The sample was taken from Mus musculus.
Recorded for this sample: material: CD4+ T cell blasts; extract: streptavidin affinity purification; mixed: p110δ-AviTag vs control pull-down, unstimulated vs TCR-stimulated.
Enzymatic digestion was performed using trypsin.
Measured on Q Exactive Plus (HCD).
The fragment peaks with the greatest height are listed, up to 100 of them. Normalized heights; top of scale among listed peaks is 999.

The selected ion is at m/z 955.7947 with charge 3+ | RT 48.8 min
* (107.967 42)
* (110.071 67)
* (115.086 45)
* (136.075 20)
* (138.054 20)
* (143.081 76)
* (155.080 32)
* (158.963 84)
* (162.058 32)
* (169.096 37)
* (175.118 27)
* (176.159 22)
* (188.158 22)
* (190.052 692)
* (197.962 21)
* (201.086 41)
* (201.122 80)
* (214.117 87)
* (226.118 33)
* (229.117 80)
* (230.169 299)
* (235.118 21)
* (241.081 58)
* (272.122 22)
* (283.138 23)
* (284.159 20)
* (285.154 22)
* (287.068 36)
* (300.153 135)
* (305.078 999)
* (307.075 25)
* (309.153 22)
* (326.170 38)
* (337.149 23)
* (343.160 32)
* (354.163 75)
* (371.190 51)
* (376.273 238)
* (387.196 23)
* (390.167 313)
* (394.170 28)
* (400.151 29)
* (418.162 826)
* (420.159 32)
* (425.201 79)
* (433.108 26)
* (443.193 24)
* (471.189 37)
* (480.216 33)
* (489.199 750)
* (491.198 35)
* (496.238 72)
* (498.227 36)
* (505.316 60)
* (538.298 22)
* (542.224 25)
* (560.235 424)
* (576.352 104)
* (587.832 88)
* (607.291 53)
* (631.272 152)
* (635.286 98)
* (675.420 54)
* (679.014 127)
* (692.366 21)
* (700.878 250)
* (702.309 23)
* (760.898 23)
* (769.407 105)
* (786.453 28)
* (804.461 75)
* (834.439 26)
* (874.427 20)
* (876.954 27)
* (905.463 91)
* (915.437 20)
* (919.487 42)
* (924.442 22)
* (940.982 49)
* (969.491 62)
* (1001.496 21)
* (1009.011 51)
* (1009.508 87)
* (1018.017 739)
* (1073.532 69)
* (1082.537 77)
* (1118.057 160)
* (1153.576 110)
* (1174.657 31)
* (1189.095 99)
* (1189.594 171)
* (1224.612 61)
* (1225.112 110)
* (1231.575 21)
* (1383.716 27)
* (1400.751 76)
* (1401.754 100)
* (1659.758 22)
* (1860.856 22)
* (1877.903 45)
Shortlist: {"(ac)-M(ox)DLAAAAEPGAGSQHPEVRDEVAEK(tmt)": "99%"}
Modified residues: acetylation on the N-terminus, oxidation on M1 and a TMT 6/10/11-plex tag on K25 | Molecular formula: C117[13C]4H194N33[15N]O44S | Error: -6.7 ppm | Source protein: DNA replication licensing factor MCM6 (Mcm6, P97311) | Position in protein: 1-25 | Species: Mus musculus | Observed mass: 2864.362 Da | Residues whose order the peaks leave open: S13-Q14, P16-E17
Interpreted peaks: 110.071 (imm(H)), 115.086 (internal-AA-CO), 143.081 (internal-AA), 155.080 (internal-PG), 162.058 (a1), 190.052 (b1), 201.086 (internal-AE), 201.122 (internal-DL-CO), 214.117 (internal-AAA), 226.118 (internal-PGA), 229.117 (internal-DL), 230.169 (intact tag), 235.118 (internal-HP), 241.081 (b2-CH4SO), 272.122 (internal-AAE), 283.138 (internal-PGAG), 285.154 (internal-AAAA), 287.068 (b2-H2O), 300.153 (internal-DLA), 305.078 (b2), 326.170 (internal-PEV), 343.160 (internal-AAAE), 354.163 (b3-CH4SO), 371.190 (internal-DLAA), 376.273 (y1), 390.167 (a3), 400.151 (b3-H2O), 418.162 (b3), 425.201 (b4-CH4SO), 471.189 (b4-H2O), 489.199 (b4), 496.238 (b5-CH4SO), 498.227 (internal-PGAGSQ), 505.316 (y2), 538.298 (y7^2), 542.224 (b5-H2O), 560.235 (b5), 576.352 (y3), 587.832 (y8^2), 631.272 (b6), 675.420 (y4), 692.366 (y10-NH3^2), 700.878 (y10^2), 702.309 (b7), 760.898 (y11-NH3^2), 769.407 (y11^2), 786.453 (y5-H2O), 804.461 (y5), 876.954 (y13^2), 905.463 (y14^2), 919.487 (y6), 940.982 (y15^2), 969.491 (y16^2), 1009.011 (y17-H2O^2), 1009.508 (y17-NH3^2), 1018.017 (y17^2), 1073.532 (y18-H2O^2), 1082.537 (y18^2), 1118.057 (y19^2), 1153.576 (y20^2), 1174.657 (y8), 1189.095 (y21^2), 1189.594 (y21^2 iso1), 1224.612 (y22^2), 1225.112 (y22^2 iso1), 1383.716 (y10-NH3), 1400.751 (y10), 1401.754 (y10 iso1)